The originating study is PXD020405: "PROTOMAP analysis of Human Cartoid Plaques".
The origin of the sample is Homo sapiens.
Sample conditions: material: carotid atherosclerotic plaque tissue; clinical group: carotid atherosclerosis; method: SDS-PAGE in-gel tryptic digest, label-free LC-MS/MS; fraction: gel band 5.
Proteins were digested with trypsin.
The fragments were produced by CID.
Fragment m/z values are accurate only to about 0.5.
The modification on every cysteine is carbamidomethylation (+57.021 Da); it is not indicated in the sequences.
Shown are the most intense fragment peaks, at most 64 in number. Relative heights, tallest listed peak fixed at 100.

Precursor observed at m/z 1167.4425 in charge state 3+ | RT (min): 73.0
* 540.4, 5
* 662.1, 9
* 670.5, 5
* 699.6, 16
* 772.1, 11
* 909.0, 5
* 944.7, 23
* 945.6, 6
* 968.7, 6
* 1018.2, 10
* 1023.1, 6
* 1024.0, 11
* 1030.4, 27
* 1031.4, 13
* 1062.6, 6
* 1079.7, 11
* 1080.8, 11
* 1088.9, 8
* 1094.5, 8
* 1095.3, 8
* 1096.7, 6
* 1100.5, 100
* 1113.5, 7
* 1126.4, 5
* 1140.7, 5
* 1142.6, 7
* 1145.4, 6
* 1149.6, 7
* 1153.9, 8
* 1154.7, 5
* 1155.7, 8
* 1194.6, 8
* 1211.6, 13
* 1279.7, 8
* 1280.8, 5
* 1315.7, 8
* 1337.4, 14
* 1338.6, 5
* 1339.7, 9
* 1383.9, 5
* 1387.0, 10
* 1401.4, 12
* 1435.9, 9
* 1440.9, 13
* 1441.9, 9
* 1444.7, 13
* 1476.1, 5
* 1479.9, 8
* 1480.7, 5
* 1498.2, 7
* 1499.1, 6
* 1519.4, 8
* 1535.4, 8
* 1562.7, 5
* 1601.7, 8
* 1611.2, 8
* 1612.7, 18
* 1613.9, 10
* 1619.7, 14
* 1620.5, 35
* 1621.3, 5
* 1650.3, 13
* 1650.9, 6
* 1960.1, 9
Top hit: SNPDQADVDHDFVGDACDSDQ(-nh3)DQDGDGHQDSR (40%) / SNPDQADVDHDFVGDACDSDQDQ(-nh3)DGDGHQDSR (30%)
Too few site-determining ions to place the modification firmly.
Peaks accounted for, assuming the first:
b10^2: 540.4
y6: 699.6
y14^2: 772.1
y9-18: 968.7
b10: 1079.7
y20^2 or b30^3: 1080.8
y10-18: 1096.7
y30^3: 1100.5
b11: 1194.6
y22^2 or y11-18: 1211.6
b24^2: 1315.7
y25^2: 1387.0
y26-18^2: 1435.9
b13: 1440.9
b13 isotope: 1441.9
y26^2: 1444.7
b14-18: 1479.9
b14-18 isotope: 1480.7
y28-18^2: 1535.4
b29^2: 1562.7
y29^2: 1601.7
b30-18^2: 1611.2
b15: 1612.7
b30^2: 1620.5
y30^2: 1650.3